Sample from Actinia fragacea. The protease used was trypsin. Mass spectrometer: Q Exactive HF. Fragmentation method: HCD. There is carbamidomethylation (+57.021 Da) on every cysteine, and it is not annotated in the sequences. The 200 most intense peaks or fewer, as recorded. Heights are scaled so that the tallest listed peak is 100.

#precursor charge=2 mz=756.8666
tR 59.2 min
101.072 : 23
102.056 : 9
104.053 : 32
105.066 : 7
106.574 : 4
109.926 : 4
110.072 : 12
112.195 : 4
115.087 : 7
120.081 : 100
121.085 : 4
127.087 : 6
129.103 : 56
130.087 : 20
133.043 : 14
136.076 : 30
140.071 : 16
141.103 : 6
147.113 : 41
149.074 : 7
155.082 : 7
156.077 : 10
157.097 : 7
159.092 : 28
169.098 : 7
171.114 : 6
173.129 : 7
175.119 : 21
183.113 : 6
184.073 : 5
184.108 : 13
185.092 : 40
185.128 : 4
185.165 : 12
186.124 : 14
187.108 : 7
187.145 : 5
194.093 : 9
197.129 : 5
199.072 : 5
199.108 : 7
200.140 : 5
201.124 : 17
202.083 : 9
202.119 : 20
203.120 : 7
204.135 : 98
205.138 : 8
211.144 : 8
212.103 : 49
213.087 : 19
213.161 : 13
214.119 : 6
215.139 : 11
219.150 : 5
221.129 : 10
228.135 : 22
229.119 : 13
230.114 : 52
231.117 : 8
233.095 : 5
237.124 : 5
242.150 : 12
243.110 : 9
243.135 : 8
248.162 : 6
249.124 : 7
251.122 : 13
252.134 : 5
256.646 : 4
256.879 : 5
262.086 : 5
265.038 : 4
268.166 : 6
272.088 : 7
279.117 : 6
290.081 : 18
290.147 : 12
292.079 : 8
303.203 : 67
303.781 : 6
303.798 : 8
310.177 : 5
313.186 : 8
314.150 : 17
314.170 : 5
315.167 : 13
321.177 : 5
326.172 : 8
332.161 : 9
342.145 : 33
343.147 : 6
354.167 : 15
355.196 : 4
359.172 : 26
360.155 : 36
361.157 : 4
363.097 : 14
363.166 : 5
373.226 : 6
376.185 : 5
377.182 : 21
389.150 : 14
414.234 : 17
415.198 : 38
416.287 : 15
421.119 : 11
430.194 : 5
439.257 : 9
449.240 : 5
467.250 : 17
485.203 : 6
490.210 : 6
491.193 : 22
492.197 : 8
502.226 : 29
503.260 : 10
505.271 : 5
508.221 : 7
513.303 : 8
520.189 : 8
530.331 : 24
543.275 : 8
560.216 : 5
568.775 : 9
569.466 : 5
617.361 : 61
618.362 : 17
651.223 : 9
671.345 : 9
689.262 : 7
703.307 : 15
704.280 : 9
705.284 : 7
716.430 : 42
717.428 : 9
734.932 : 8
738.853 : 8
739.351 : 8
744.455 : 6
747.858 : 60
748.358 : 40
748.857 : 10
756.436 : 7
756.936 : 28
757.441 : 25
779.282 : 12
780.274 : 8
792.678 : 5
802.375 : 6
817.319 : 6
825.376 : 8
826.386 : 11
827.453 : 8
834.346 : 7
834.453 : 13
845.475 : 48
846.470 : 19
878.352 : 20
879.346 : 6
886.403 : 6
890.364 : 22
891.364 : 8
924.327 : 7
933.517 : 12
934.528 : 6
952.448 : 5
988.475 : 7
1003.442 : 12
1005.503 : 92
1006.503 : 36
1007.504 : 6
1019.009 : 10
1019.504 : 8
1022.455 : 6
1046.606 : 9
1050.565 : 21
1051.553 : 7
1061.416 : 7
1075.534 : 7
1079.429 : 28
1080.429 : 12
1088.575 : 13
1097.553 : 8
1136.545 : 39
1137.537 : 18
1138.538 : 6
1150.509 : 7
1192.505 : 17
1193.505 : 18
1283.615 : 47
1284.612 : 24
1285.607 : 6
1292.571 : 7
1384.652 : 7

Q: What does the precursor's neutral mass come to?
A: In daltons, 1511.719, from (m/z − 1.00728) × 2.

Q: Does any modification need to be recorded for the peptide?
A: No reportable modification.

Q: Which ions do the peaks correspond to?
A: 147.113 [y1]; 204.135 [y2]; 303.203 [y3]; 416.287 [y4]; 530.331 [y5]; 617.361 [y6]; 716.430 [y7]; 845.475 [y8]; 1005.503 [y9]; 503.260 [y9++]; 1136.545 [y10]; 568.775 [y10++]; 1283.615 [y11]; 1384.652 [y12]; 230.114 [b2]; 377.182 [b3]; 508.221 [b4]; 129.103 [y1-H2O]; 130.087 [y1-NH3]; 186.124 [y2-H2O]; 187.108 [y2-NH3]; 513.303 [y5-NH3]; 414.234 [y8-H2O++]; 988.475 [y9-NH3]; 212.103 [b2-H2O]; 213.087 [b2-NH3]; 359.172 [b3-H2O]; 360.155 [b3-NH3]; 490.210 [b4-H2O]; 491.193 [b4-NH3]; 651.223 [b5-NH3]; 779.282 [b6-H2O]; 780.274 [b6-NH3]; 878.352 [b7-H2O]; 1079.429 [b9-H2O]; 1192.505 [b10-H2O]; 1193.505 [b10-NH3]; 1292.571 [b11-NH3]; 101.072 [a1]; 202.119 [a2]; 747.858 [precursor-H2O++]; 157.097 [internal-VG]; 184.073 [internal-SN-H2O]; 185.165 [internal-IV-CO]; 200.140 [internal-NI-CO]; 201.124 [internal-EV-CO]; 202.083 [internal-SN]; 213.161 [internal-IV]; 221.129 [internal-TF-CO]; 228.135 [internal-NI]; 229.119 [internal-EV]; 249.124 [internal-TF]; 251.122 [internal-FM-CO]; 262.086 [internal-CE-CO]; 279.117 [internal-FM]; 290.081 [internal-CE]; 292.079 [internal-MC]; 315.167 [internal-SNI]; 389.150 [internal-CEV]; 421.119 [internal-MCE]; 430.194 [internal-EVSN]; 520.189 [internal-MCEV]; 102.056 [E immonium]; 104.053 [M immonium]; 120.081 [F immonium]; 133.043 [C(cam) immonium]; 121.085 [F immonium isotope]; 203.120 [a2 isotope]; 205.138 [y2 isotope]; 231.117 [b2 isotope]; 361.157 [b3-NH3 isotope]; 492.197 [b4-NH3 isotope]; 618.362 [y6 isotope]; 717.428 [y7 isotope]; 748.358 [precursor-H2O++ isotope]; 748.857 [precursor-H2O++ 2nd isotope]; 1006.503 [y9 isotope]; 1007.504 [y9 2nd isotope]; 1080.429 [b9-H2O isotope]; 1284.612 [y11 isotope]; 1285.607 [y11 2nd isotope]

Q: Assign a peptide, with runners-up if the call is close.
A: QTFMCEVSNIVGK
Estimated confidence: high

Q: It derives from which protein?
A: Hemicentin-1-like (LOC116304112, A0A6P8IRY4, Actinia tenebrosa), residues 463 to 475.

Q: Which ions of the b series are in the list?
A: b2, b3 and b4.

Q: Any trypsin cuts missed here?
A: No.